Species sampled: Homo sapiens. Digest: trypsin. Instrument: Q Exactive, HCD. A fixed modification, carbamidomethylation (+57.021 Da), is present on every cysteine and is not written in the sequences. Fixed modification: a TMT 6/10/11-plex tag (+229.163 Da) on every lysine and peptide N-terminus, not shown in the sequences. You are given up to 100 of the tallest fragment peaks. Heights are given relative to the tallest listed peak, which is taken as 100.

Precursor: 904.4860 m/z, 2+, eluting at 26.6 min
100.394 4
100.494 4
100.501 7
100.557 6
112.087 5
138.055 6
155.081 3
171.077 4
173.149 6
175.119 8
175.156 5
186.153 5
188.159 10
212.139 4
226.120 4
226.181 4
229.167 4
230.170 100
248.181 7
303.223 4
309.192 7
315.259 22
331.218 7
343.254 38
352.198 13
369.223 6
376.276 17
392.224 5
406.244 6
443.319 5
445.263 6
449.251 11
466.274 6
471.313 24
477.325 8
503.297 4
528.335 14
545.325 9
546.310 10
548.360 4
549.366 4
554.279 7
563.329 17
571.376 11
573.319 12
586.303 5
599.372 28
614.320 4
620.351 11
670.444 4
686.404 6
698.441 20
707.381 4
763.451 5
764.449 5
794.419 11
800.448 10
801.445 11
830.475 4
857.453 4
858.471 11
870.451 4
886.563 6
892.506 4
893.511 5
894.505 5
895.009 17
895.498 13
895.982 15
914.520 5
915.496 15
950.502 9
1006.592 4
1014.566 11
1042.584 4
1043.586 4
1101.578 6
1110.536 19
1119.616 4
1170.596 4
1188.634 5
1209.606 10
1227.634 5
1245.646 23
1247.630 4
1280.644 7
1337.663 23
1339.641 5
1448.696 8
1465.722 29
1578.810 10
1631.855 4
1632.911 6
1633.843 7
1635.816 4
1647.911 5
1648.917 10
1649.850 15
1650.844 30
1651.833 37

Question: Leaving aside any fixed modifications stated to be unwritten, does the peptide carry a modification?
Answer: No, there is none to report.

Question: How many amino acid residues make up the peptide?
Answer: 16 residues in total.

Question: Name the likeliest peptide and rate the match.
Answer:
1. LQGAVCGVSSGPPPPR (confidence 99%)

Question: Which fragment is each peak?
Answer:
m/z 230.170: cleaved tag
m/z 343.254: b1
m/z 1465.722: y15
m/z 599.372: b4
m/z 471.313: b2
m/z 1337.663: y14
m/z 1245.646: b11
m/z 315.259: a1
m/z 698.441: b5
m/z 1110.536: y11
m/z 563.329: y5
m/z 895.982: prec-NH3 2+
m/z 915.496: b7
m/z 528.335: b3
m/z 352.198: y3-NH3
m/z 858.471: b6
m/z 794.419: y8
m/z 449.251: y4-NH3
m/z 571.376: a4
m/z 1014.566: b8
m/z 620.351: y6
m/z 1209.606: y12
m/z 950.502: y10
m/z 175.119: y1
m/z 1448.696: y15-NH3
m/z 1280.644: y13
m/z 1633.843: b15
m/z 369.223: y3
m/z 466.274: y4
m/z 1188.634: b10
m/z 1227.634: b11-H2O
m/z 112.087: imm(R-NH3)
m/z 443.319: a2
m/z 707.381: y7
m/z 670.444: a5
m/z 830.475: a6
m/z 155.081: int. GP